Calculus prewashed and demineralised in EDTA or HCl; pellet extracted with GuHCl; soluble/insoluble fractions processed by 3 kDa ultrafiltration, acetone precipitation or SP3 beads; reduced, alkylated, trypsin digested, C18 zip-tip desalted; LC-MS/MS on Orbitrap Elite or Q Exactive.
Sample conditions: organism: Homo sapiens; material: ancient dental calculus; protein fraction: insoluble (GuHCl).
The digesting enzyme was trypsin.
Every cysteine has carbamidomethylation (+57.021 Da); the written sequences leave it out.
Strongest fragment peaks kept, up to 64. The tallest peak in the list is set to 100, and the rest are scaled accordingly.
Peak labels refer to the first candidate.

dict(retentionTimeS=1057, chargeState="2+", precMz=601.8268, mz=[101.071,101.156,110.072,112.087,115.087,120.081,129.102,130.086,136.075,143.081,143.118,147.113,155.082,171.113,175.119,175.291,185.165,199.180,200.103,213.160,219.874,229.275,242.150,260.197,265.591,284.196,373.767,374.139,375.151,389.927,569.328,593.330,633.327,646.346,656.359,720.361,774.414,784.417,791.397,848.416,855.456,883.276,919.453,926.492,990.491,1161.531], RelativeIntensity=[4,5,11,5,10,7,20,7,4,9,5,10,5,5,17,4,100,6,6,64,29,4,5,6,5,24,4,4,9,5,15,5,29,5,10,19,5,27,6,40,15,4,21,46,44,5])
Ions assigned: a2 (185.17), b2 (213.16), y10-CH4SO (926.49), y10 (990.49), y8 (848.42), y5 (633.33), y8-CH4SO (784.42), b3 (284.20), y9 (919.45), y1-H2O (129.10), y6 (720.36), y9-CH4SO (855.46), y5-CH4SO (569.33), y6-CH4SO (656.36), internal-AA-CO (115.09), y1 (147.11), internal-AA (143.08), y1-NH3 (130.09), y7 (791.40), internal-AAG (200.10), y2 (260.20), internal-VAA (242.15), internal-VA (171.11), internal-VA-CO (143.12), internal-PM(+15.99)E (374.14)
Peptide candidates:
* LVAAGASPM(+15.99)EIK	secure
Molecular formula: C52H91N13O17S | Mass error: +1.2 ppm | Matched intensity: 79% | Bonds covered: 8 of 11 | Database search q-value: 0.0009 | Measured neutral mass: 1201.639 Da | Residues whose order the peaks leave open: L1-V2, P8-E10